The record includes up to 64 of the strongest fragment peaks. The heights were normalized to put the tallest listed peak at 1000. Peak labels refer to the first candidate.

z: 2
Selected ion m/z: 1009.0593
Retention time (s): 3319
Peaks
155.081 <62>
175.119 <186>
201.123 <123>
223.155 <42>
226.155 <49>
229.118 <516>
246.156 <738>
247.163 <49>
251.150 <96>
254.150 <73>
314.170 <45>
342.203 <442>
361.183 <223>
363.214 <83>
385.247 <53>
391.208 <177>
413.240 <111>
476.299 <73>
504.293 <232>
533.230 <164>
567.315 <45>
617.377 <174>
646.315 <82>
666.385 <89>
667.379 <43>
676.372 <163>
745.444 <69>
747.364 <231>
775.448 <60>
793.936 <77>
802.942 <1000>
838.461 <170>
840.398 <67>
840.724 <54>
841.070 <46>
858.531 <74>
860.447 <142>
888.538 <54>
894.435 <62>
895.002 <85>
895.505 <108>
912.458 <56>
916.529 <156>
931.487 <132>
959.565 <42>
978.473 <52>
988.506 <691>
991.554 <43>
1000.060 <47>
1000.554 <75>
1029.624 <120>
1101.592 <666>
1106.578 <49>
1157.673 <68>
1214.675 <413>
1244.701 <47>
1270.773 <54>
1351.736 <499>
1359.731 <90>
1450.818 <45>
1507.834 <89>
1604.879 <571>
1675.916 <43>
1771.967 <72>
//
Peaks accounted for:
- 175.119: y1+
- 246.156: y2+
- 361.183: y3+
- 533.230: y5+
- 646.315: y6+
- 747.364: y7+
- 860.447: y8+
- 931.487: y9+
- 988.506: y10+
- 1101.592: y11+
- 1214.675: y12+
- 1351.736: y13+
- 676.372: y13++
- 1507.834: y15+
- 1604.879: y16+
- 802.942: y16++
- 1675.916: y17+
- 838.461: y17++
- 895.002: y18++
- 229.118: b2+
- 342.203: b3+
- 413.240: b4+
- 567.315: b6+
- 666.385: b7+
- 916.529: b9+
- 1157.673: b12+
- 1771.967: b18+
- 793.936: y16-H2O++
- 201.123: a2+
- 385.247: a4+
- 888.538: a9+
- 1000.060: prec-H2O++
- 1000.554: prec-NH3++
- 155.081: int. PG
- 223.155: int. HL-CO
- 251.150: int. HL
- 254.150: int. PGV
- 314.170: int. ELA
- 391.208: int. PGVH
- 504.293: int. PGVHL
- 617.377: int. PGVHLL
- 895.505: y18++ 13C
Candidate: VELAPGVHLLGAITIGDDAR - very high
PTMs: none
Matched intensity: 87%
Protein match: Serine O-acetyltransferase (FRAAL6257, Q0RCE5)
Protein positions: 184-203
Precursor neutral mass: 2016.104 Da

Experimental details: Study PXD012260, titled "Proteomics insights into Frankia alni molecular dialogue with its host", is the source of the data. Species: Frankia alni ACN14a. Proteins briefly run into SDS-PAGE, excised as a single band, trypsin-digested; peptides analysed by nanoLC-MS/MS on a Q Exactive HF. Sample details: strain: ACN14a. Digestion protease: trypsin.